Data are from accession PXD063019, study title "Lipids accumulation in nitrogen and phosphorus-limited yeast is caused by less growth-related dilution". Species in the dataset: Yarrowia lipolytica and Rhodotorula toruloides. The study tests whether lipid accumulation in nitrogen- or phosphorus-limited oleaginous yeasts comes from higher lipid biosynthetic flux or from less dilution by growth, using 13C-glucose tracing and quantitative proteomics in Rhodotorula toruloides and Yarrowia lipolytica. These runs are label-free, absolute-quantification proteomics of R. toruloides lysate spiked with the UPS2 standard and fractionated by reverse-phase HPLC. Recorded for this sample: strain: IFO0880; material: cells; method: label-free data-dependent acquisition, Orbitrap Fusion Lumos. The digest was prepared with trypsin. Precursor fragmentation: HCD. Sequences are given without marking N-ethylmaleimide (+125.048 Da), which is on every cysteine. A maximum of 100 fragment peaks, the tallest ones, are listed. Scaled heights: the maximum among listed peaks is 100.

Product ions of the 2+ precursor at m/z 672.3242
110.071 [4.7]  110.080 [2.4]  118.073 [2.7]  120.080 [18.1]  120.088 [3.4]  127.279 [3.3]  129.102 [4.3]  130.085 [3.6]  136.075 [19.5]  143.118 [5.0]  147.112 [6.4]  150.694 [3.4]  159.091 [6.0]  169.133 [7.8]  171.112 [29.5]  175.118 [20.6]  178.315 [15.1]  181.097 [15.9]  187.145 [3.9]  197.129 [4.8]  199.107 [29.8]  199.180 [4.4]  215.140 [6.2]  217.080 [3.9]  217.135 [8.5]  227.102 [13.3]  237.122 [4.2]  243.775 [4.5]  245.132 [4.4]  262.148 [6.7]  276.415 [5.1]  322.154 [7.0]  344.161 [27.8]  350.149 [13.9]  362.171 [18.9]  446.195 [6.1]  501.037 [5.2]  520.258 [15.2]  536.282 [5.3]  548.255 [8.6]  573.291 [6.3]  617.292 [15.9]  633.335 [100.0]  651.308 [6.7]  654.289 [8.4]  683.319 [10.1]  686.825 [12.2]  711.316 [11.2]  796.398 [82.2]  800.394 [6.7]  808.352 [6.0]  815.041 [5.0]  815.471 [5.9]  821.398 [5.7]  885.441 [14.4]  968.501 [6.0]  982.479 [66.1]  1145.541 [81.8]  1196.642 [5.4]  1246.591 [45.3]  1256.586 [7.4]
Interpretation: PTYWYPFVDR [0.99]
Mods: none
Elemental formula: C67H86N14O16
Calculated mass: 1342.6346 Da
Matched intensity: 71%
Cleavages seen: 7 of 9
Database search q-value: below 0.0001
Precursor neutral mass: 1342.634 Da
Residues whose order the peaks leave open: F7-D9
What each peak is:
  633.335 y5
  796.398 y6
  1145.541 y8
  982.479 y7
  1246.591 y9
  199.107 b2
  171.112 a2
  344.161 b3-H2O
  175.118 y1
  136.075 imm(Y)
  362.171 b3
  120.080 imm(F)
  181.097 b2-H2O
  520.258 a4
  350.149 internal YW
  711.316 b5
  683.319 a5
  548.255 b4
  322.154 internal YW-CO
  159.091 imm(W)
  536.282 y4